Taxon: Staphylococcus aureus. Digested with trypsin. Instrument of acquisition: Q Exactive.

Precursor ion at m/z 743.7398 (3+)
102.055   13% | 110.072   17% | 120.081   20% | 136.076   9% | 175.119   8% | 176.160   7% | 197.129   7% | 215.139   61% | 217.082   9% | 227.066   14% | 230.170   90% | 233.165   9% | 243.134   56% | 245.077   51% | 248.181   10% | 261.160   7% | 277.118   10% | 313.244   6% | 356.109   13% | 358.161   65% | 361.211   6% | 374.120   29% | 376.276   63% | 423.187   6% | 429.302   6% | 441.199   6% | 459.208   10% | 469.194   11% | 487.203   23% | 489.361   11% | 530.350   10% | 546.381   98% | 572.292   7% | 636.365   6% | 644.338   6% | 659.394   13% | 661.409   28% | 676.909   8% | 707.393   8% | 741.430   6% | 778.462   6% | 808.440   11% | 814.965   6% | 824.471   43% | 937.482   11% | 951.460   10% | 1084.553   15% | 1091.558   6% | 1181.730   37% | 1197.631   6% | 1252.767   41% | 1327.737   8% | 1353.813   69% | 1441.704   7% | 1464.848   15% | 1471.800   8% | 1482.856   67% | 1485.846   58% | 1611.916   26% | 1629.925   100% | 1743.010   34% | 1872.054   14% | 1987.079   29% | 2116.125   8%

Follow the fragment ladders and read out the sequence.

The precursor appears at m/z 743.7398 with charge 3+; its neutral mass is 2228.198 Da.

y series, read from the C-terminus, starting from water plus a proton (19.018):
y1 376.276: +357.258 = K(+229.16)
y2 489.361: +113.085 = L/I
y3 546.381: +57.020 = G
y4 661.409: +115.028 = D
y5 824.471: +163.062 = Y
y6 1181.730: +357.259 = K(+229.16)
y7 1252.767: +71.037 = A
y8 1353.813: +101.046 = T
y9 1482.856: +129.043 = E
y10 1629.925: +147.069 = F
y11 1743.010: +113.085 = L/I
y12 1872.054: +129.044 = E
y13 1987.079: +115.025 = D
y14 2116.125: +129.046 = E
Remaining mass between the last y ion and MH+: 113.08 = L/I

b series, read from the N-terminus, beginning at a proton (1.007):
b2 243.134: +242.127 = a gap that may be E + L/I (this step gives no order)
b3 358.161: +115.027 = D
b4 487.203: +129.042 = E

The match is IEDELFETAK[TMT6plex]YDGIK[TMT6plex] (calculated mass 2228.198 Da). These steps cannot tell L from I.

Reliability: 0.99
Assignments: y1 = 376.276, y2 = 489.361, y3 = 546.381, y4 = 661.409, y5 = 824.471, y6 = 1181.730, y7 = 1252.767, y8 = 1353.813, y9 = 1482.856, y10 = 1629.925, y11 = 1743.010, y12 = 1872.054, y13 = 1987.079, y14 = 2116.125, b2 = 243.134, b3 = 358.161, b4 = 487.203, y9-18 = 1464.848, y10-18 = 1611.916, b4-18 = 469.194, a2 = 215.139, a4 = 459.208, internal-ED-28 = 217.082, internal-ED-18 = 227.066, internal-LF-28 = 233.165, internal-ED = 245.077, internal-LF = 261.160, internal-FE = 277.118, internal-EDE-18 = 356.109, internal-EDE = 374.120, internal-AK[TMT6plex] = 429.302, internal-TAK[TMT6plex] = 530.350, internal-ETAK[TMT6plex] = 659.394, internal-AK[TMT6plex]YD = 707.393, immonium E = 102.055, immonium F = 120.081, immonium Y = 136.076, cleaved tag = 230.170